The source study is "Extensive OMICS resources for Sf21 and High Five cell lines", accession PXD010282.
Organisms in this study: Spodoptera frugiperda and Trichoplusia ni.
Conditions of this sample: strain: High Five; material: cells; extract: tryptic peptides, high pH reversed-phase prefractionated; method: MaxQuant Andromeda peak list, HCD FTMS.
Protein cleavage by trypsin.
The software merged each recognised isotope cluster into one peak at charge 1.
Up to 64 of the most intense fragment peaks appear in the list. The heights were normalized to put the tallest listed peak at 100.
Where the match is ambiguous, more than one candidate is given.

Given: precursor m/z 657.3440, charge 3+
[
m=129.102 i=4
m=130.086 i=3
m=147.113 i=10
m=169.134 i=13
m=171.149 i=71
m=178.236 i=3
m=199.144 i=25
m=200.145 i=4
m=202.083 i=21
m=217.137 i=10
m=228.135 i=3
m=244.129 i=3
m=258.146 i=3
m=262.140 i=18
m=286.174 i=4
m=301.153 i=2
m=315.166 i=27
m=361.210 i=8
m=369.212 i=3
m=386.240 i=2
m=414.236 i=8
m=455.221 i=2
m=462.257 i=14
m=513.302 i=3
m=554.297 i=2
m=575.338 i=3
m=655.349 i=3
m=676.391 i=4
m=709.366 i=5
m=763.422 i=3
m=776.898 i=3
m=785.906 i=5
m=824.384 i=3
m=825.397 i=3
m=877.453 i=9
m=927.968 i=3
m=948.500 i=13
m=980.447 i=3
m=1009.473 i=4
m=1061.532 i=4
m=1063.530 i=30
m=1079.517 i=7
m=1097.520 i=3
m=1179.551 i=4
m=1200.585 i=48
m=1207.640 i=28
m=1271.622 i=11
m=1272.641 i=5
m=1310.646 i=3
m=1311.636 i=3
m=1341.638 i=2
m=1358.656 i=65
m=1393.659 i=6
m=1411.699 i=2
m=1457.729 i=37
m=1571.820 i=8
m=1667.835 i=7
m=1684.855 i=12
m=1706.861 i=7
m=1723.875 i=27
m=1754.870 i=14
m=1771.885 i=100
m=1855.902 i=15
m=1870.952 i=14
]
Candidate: VVSNLVSAHDANSTLTVDK
Confidence: secure
Close rivals: -
Error: -0.7 ppm; Intensity explained: 76%; Bonds covered: 17 of 18; Observed mass: 1969.010 Da; Order not fixed by the main ion series: A11-N12
Ion assignments: 129.102 (y1-H2O), 130.086 (y1-NH3), 147.113 (y1), 171.149 (a2), 199.144 (b2), 202.083 (internal-SN), 228.135 (internal-NL), 244.129 (y2-H2O), 258.146 (internal-VSA), 262.140 (y2), 286.174 (b3), 301.153 (internal-VSN), 315.166 (internal-SNL), 361.210 (y3), 414.236 (internal-VSNL), 462.257 (y4), 513.302 (b5), 575.338 (y5), 676.391 (y6), 763.422 (y7), 776.898 (y15-H2O 2+), 785.906 (y15 2+), 948.500 (y9), 1063.530 (y10), 1200.585 (y11), 1271.622 (y12), 1341.638 (y13-NH3), 1358.656 (y13), 1457.729 (y14), 1667.835 (y16-NH3), 1684.855 (y16), 1754.870 (y17-NH3), 1771.885 (y17), 1870.952 (y18)